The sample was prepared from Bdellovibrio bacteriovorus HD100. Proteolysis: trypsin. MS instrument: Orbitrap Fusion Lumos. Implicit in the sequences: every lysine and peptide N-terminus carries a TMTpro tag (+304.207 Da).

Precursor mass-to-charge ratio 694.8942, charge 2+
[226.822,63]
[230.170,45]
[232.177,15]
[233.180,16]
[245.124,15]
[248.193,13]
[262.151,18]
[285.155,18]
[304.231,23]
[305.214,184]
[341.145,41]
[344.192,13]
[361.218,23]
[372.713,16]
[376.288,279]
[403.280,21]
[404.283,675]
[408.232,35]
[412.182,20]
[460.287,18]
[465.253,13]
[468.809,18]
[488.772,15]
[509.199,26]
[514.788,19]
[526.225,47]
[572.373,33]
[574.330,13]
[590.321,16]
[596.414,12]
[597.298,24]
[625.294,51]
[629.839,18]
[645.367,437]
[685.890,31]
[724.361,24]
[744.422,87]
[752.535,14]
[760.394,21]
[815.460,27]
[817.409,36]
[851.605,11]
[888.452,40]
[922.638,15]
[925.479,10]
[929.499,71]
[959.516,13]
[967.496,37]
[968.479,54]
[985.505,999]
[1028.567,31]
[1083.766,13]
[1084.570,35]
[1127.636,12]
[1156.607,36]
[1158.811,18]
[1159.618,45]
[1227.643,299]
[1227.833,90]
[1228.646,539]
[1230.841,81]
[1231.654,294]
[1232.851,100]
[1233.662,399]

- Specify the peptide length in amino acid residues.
  11 residues in total.

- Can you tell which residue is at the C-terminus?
  That is arginine (R).

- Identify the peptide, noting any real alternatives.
  #1 VPAGDANVVSR (0.99)

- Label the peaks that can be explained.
  245.124 (y2-NH3), 262.151 (y2), 285.155 (int ANV), 305.214 (cleaved tag), 341.145 (int PAGD), 344.192 (y3-NH3), 361.218 (y3), 376.288 (a1), 404.283 (b1), 412.182 (int PAGDA), 460.287 (y4), 526.225 (int PAGDAN), 572.373 (b3), 574.330 (y5), 645.367 (y6), 685.890 (precursor-H2O^2), 744.422 (b5), 760.394 (y7), 815.460 (b6), 817.409 (y8), 888.452 (y9), 929.499 (b7), 967.496 (y10-H2O), 968.479 (y10-NH3), 985.505 (y10), 1028.567 (b8), 1127.636 (b9)

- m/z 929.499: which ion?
  The peak at m/z 929.499 is the ion b7, which here means the first 7 residues (VPAGDAN), charge 1+.

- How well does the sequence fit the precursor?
  The calculated value is m/z 694.8945, and the resulting error is -0.4 ppm.

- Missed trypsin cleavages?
  Count: 0.

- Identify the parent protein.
  Uncharacterized protein (Bd0147, Q6MRE0), residues 262 to 272.